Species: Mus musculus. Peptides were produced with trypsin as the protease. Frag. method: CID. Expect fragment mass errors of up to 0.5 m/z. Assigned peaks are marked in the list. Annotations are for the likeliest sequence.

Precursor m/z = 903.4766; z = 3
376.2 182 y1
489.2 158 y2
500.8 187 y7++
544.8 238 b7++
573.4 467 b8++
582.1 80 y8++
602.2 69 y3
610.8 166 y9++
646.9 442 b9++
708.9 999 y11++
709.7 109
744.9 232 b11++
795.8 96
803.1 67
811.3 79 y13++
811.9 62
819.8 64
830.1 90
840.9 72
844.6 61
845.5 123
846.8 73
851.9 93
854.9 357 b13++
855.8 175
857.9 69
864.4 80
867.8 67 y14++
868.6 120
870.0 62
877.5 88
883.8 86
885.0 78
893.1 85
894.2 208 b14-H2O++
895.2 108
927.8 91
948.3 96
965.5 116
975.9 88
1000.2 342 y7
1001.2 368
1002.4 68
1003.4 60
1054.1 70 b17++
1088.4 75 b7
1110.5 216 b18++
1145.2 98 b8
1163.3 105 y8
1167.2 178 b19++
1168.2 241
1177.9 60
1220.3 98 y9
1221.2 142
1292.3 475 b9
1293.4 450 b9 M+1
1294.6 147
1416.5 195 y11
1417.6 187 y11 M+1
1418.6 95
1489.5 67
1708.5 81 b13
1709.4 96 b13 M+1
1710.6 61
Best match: (+229.16)-SC(+57.02)PLC(+57.02)QLGFPVGYPDDALIK(+229.16)
Confidence: 99%
Monoisotopic mass: 2707.4119 Da | Error: -1.5 ppm | Share of listed intensity explained: 65% | Protein: TANK-binding kinase 1-binding protein 1 (Tbkbp1, A2A9T0) | Protein's organism: Mus musculus | Order taken from the database: S1-Q6, P10-V11, P14-A17